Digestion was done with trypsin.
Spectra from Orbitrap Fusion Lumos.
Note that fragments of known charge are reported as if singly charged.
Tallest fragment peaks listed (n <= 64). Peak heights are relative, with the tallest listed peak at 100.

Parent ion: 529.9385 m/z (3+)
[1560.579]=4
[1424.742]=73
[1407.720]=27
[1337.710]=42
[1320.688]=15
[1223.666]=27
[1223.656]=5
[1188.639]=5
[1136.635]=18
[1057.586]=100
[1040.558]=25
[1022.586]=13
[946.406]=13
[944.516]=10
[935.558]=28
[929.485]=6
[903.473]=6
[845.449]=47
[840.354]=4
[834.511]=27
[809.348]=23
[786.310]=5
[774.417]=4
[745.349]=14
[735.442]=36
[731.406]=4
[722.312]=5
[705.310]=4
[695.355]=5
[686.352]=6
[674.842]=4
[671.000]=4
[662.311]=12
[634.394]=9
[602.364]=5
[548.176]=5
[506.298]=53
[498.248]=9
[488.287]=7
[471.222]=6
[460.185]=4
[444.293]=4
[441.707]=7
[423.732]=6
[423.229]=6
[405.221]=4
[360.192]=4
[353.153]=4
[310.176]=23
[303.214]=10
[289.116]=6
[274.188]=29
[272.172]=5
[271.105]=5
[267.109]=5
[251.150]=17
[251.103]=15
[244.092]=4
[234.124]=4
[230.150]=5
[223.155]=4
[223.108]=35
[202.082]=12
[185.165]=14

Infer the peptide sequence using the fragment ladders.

The neutral mass of the precursor (m/z 529.9385, 3+) is 1586.794 Da.

The y ladder begins at 19.018 (water plus a proton) and is read from the C-terminus:
y2 310.176: +291.158 = a gap that fits K + Y (order open)
y4 506.298: +196.122 = a gap that fits P + V (order open)
y5 634.394: +128.096 = K
y6 735.442: +101.048 = T
y7 834.511: +99.069 = V
y8 935.558: +101.047 = T
y9 1022.586: +87.028 = S
y10 1136.635: +114.049 = N
y11 1223.666: +87.031 = S
y12 1337.710: +114.044 = N
y13 1424.742: +87.032 = S
Last y ion to MH+: 163.06 = Y

From these steps alone: YSNSNSTVTK[gap 196.122][gap 291.158].

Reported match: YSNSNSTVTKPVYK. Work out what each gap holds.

- PV: calculated 196.121, observed 196.122
- YK: calculated 291.158, observed 291.158
Calculated mass 1586.794 Da; observed 1586.794 Da.

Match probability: 99%
Interpreted peaks:
* 202.082 = internal-SN
* 223.108 = a2
* 230.150 = internal-TK
* 251.103 = b2
* 271.105 = internal-SNS-H2O
* 289.116 = internal-SNS
* 310.176 = y2
* 360.192 = internal-PVY
* 488.287 = y4-H2O
* 506.298 = y4
* 634.394 = y5
* 735.442 = y6
* 834.511 = y7
* 935.558 = y8
* 1022.586 = y9
* 1136.635 = y10
* 1223.666 = y11
* 1320.688 = y12-NH3
* 1337.710 = y12
* 1407.720 = y13-NH3
* 1424.742 = y13